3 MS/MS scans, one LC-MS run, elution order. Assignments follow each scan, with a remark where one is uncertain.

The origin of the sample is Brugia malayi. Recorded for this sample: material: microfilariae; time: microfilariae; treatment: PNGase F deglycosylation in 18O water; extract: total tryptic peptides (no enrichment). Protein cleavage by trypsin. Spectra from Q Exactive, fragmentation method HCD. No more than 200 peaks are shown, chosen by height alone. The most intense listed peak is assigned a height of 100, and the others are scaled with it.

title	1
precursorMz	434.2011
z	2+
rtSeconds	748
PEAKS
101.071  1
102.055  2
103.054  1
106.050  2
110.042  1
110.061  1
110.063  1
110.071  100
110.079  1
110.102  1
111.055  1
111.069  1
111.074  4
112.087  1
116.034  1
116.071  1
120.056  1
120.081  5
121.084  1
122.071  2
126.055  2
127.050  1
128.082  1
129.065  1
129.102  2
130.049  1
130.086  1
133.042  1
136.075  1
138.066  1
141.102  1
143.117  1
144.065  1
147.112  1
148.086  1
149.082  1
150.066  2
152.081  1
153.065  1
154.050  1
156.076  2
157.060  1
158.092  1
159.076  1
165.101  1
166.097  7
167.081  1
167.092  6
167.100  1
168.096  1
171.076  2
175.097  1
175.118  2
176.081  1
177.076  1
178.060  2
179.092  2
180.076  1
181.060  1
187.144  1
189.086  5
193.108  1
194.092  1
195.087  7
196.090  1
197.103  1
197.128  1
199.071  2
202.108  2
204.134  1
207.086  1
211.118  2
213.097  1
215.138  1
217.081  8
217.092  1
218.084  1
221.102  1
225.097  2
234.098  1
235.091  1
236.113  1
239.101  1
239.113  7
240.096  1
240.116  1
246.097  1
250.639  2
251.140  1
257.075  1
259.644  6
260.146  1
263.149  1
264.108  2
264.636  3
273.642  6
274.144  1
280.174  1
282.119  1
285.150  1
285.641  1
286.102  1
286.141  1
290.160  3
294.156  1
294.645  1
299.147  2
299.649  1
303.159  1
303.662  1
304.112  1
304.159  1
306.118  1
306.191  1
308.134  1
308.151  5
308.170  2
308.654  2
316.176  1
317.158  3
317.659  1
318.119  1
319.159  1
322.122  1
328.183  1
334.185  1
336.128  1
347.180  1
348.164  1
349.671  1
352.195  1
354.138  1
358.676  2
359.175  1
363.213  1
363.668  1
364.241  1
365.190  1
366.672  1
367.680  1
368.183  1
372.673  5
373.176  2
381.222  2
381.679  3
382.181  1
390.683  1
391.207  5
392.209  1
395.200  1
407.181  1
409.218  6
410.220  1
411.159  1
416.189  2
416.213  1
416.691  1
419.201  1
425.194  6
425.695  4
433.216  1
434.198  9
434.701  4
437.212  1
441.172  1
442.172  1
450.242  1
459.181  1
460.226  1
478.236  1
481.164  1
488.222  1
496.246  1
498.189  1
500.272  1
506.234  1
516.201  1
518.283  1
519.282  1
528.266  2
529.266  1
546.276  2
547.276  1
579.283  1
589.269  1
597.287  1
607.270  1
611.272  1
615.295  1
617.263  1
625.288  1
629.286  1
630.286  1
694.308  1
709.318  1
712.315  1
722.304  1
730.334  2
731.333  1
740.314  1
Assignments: none made
Proposed sequence: unassigned

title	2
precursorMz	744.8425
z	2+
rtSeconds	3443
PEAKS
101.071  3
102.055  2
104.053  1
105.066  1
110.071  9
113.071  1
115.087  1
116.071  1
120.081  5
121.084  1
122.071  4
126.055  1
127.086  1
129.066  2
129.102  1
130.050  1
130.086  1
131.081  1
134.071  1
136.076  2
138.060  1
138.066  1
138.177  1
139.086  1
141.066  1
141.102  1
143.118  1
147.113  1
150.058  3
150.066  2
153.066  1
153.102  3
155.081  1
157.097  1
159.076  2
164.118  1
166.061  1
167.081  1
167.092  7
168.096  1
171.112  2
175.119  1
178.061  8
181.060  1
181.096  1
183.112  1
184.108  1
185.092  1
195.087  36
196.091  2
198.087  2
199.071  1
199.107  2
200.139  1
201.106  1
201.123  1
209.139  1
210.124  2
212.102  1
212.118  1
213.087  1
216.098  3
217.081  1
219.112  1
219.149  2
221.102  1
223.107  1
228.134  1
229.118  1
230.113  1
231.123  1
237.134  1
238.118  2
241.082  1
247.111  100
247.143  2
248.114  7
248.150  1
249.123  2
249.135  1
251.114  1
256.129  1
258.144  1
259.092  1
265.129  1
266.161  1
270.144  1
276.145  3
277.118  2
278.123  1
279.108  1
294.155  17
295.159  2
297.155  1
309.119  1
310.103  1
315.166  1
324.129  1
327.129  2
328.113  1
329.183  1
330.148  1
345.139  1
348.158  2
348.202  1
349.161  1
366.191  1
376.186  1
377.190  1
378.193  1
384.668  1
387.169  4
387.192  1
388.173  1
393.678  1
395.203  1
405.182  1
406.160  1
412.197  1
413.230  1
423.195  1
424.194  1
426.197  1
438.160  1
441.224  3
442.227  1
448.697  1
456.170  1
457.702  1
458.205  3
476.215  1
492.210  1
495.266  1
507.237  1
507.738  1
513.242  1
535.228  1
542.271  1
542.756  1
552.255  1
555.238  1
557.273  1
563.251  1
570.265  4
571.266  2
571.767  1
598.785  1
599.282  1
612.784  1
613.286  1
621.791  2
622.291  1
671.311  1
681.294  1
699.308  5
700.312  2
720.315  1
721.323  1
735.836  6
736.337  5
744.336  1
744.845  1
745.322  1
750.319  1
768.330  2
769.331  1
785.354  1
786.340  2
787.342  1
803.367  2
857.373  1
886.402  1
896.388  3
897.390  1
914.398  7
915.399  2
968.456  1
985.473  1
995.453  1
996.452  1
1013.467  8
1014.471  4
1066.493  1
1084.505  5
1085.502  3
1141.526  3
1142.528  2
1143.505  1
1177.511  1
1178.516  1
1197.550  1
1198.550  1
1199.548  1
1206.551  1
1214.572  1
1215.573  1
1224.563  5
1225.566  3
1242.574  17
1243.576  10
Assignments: none made
Proposed sequence: no confident match

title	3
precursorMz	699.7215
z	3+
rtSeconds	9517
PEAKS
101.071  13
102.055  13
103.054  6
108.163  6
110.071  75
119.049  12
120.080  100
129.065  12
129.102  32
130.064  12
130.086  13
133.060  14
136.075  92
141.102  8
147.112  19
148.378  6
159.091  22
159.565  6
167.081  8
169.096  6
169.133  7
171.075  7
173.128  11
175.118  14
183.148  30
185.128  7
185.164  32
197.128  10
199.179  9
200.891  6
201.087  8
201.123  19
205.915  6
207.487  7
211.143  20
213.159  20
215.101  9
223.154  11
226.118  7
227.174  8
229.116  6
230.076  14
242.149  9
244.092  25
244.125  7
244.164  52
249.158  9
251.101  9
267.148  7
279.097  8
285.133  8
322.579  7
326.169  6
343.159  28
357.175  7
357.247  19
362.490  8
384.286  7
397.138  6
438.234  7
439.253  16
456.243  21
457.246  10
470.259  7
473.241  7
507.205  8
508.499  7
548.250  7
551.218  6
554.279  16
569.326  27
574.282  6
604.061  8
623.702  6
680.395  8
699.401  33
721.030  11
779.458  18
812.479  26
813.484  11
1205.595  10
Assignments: 136.075 is imm Y, 244.164 is y2, 129.102 is y1-H2O, 185.164 is a2, 343.159 is internal VDQ, 569.326 is b5, 812.479 is y7, 456.243 is b4, 213.159 is b2, 147.112 is y1, 357.247 is y3, 779.458 is b7, 554.279 is internal PLLDD, 439.253 is internal PLLD, 130.086 is y1-NH3, 101.071 is imm Q, 813.484 is y7 M+1, 1205.595 is y10, 457.246 is b4 M+1, 507.205 is internal LDDY, 357.175 is internal DQL, 438.234 is b4-H2O
Proposed sequence: IVDQLPLLDDYINDILPK
Assignment confidence: firm
Modifications: none
Theoretical neutral mass: 2096.1405 Da
Share of listed intensity explained: 40%
From protein: Bm2149 (Bm1_36830, A0A0K0J4M6)
Organism: Brugia malayi